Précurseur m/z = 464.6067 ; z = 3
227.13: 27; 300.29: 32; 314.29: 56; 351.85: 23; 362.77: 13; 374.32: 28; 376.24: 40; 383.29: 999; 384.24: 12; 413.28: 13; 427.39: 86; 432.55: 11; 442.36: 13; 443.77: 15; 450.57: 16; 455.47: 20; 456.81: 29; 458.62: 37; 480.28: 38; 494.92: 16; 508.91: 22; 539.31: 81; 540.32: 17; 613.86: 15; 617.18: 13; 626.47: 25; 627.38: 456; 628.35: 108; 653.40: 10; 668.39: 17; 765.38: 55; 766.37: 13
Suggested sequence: [TMT6plex]-HLFPEYK[TMT6plex]
Assignment confidence: 0.99
Chemical formula: C62[13C]8H104N12[15N]2O15
Mass error: -2.3 ppm
Backbone bonds with an ion: 4 of 6
Measured neutral mass: 1390.798 Da
Termini: one end was not made by the enzyme
Order taken from the database: H1-L2, P4-E5
Fragment annotation: 314.29 (b3 2+); 374.32 (y4-H2O 2+); 376.24 (y1); 383.29 (y4 2+); 427.39 (b5 2+); 456.81 (y5 2+); 458.62 (p-H2O 3+); 480.28 (b2); 508.91 (b6 2+); 539.31 (y2); 540.32 (y2 13C); 627.38 (b3); 628.35 (b3 13C); 765.38 (y4); 766.37 (y4 13C)

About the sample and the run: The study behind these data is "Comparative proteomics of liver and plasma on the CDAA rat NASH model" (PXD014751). Derived from Rattus norvegicus. Sample conditions: strain: Han Wistar (RjHan:WI); time: 12 weeks on diet; diet: CDAA and CSAA animals mixed in one TMT plex. Proteolysis was carried out with trypsin. Peptides were fragmented with CID and the spectra were recorded on Orbitrap Fusion Lumos. MS2 resolution: low (0.5 m/z tolerance).